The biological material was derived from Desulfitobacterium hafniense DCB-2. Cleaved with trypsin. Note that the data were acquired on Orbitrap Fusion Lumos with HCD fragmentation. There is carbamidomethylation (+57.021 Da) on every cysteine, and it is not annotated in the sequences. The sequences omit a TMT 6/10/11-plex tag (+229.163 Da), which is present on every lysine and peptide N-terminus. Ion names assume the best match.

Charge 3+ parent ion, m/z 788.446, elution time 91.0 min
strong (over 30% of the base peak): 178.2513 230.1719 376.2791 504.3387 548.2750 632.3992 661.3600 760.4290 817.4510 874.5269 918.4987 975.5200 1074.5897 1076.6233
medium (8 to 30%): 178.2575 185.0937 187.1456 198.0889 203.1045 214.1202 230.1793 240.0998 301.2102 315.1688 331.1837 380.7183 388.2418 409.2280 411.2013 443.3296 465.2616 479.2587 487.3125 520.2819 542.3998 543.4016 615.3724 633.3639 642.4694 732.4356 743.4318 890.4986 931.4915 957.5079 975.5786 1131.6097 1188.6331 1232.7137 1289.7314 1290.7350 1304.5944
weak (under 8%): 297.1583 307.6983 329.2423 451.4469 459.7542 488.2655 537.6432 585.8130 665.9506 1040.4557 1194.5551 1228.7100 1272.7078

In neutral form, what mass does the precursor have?
From (m/z − 1.00728) × 3 we get 2362.316 Da.

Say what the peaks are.
m/z 376.2791: y_1
m/z 504.3387: y_2
m/z 632.3992: y_3
m/z 874.5269: y_5
m/z 975.5786: y_6
m/z 1076.6233: y_7
m/z 1232.7137: y_9
m/z 1289.7314: y_10
m/z 301.2102: b_1
m/z 388.2418: b_2
m/z 548.2750: b_3
m/z 661.3600: b_4
m/z 760.4290: b_5
m/z 817.4510: b_6
m/z 918.4987: b_7
m/z 975.5200: b_8
m/z 1074.5897: b_9
m/z 1131.6097: b_10
m/z 1188.6331: b_11
m/z 487.3125: y_2-NH3
m/z 615.3724: y_3-NH3
m/z 743.4318: y_4-H2O
m/z 1272.7078: y_10-NH3
m/z 957.5079: b_8-H2O
m/z 520.2819: a_3
m/z 633.3639: a_4
m/z 732.4356: a_5
m/z 890.4986: a_7
m/z 185.0937: internal TT-H2O
m/z 203.1045: internal TT
m/z 214.1202: internal GVG
m/z 315.1688: internal VGTG
m/z 230.1719: cleaved tag
m/z 1290.7350: y_10+i

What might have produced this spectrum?
ASCIVGTGVGGVTTLEQQK
Match confidence: 99%

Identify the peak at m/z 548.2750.
That peak, m/z 548.2750, is b_3: the first 3 residues (ASC), charge 1+.

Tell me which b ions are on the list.
b1, b2, b3, b4, b5, b6, b7, b8, b9, b10 and b11.

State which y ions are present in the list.
y1, y2, y3, y5, y6, y7, y9 and y10.

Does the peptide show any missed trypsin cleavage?
Missed cleavages: none.